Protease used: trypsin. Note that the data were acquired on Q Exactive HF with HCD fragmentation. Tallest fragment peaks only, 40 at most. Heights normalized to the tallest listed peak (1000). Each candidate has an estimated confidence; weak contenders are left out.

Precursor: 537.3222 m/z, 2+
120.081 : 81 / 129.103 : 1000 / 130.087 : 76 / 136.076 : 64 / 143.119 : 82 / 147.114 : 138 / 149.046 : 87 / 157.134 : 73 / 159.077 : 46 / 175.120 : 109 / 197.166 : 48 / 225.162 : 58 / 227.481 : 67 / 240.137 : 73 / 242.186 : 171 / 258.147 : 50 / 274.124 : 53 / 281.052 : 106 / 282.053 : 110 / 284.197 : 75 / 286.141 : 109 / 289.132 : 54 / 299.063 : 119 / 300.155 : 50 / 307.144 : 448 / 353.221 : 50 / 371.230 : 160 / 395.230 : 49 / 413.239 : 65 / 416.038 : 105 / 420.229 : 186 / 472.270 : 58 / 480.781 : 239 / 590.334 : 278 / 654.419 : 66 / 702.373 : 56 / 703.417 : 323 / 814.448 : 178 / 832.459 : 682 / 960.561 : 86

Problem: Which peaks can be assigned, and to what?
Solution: 147.11: y1 +K, 307.14: y2 +C[Carbamidomethyl], 420.23: y3 +L, 590.33: y5 +GL, 703.42: y6 +L, 832.46: y7 +E, 960.56: y8 +K, 480.78: y8 2+, 242.19: b2 +LK, 371.23: b3 +E, 654.42: b6 +LGL, 129.10: y1-H2O, 130.09: y1-NH3, 289.13: y2-H2O, 814.45: y7-H2O, 472.27: y8-NH3 2+, 225.16: b2-NH3, 353.22: b3-H2O, 240.14: int KE-H2O, 258.15: int KE, 274.12: int LC[Carbamidomethyl], 284.20: int LGL, 300.16: int ELG, 413.24: int ELGL

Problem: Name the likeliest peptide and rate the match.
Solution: LKELGLLC[Carbamidomethyl]K
Confidence: 99%

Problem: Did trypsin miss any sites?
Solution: Uncut after K2; total 1.

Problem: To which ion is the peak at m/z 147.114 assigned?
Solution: At m/z 147.114 the ion is y1, which denotes the last residue (K), charge 1+.

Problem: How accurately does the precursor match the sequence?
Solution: We calculate m/z 537.3230, so the error is -1.5 ppm.

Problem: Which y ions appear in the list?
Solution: y1, y2, y3, y5, y6, y7 and y8.